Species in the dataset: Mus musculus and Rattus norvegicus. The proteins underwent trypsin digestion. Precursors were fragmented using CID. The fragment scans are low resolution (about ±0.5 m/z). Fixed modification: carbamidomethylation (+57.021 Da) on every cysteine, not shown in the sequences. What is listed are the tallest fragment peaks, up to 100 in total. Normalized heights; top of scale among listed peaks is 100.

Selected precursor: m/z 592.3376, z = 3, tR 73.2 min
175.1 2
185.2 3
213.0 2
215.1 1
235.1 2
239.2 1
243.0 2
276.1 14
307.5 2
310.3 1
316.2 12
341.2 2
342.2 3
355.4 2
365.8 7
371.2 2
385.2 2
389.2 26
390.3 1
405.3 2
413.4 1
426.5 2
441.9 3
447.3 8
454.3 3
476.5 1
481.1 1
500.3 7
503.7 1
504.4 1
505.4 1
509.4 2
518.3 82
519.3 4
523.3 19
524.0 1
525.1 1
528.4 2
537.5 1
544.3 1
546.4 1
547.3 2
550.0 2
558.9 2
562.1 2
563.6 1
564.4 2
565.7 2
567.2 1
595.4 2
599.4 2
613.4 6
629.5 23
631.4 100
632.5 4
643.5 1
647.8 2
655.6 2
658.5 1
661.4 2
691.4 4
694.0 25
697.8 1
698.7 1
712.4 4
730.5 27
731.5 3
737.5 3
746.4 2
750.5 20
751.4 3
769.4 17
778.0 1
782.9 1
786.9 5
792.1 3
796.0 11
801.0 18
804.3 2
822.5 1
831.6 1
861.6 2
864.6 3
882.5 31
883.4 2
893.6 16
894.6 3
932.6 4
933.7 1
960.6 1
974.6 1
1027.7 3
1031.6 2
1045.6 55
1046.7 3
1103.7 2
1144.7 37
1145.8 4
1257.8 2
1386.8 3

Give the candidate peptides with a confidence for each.
IAVGLEEGLYVIELTR
Estimated probability: 0.99
Could also be: none close

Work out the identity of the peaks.
631.4 y5
518.3 y4
1045.6 b10
1144.7 b11
882.5 b9
730.5 y6
389.2 y3
694.0 b13^2+
629.5 b12^2+
750.5 b14^2+
523.3 b10^2+ or y9-18^2+
801.0 b15^2+
769.4 b8
893.6 y7
276.1 y2
316.2 y5^2+
796.0 y14^2+
447.3 y7^2+
365.8 y6^2+
500.3 y4-18
613.4 y5-18
632.5 y5 isotope
1145.8 b11 isotope
519.3 y4 isotope
712.4 b7
731.5 y6 isotope
441.9 b9^2+
185.2 b2
454.3 b5
737.5 y13-18^2+
894.6 y7 isotope
1046.7 b10 isotope
1386.8 b13
792.1 b15-18^2+
746.4 y13^2+
371.2 y3-18
883.4 b9 isotope
390.3 y3 isotope

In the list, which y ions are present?
y2, y3, y4, y5, y6, y7, y13 and y14.

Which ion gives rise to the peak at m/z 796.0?
The m/z 796.0 peak is y14^2+, meaning the last 14 residues (VGLEEGLYVIELTR), charge 2+.

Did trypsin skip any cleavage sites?
None.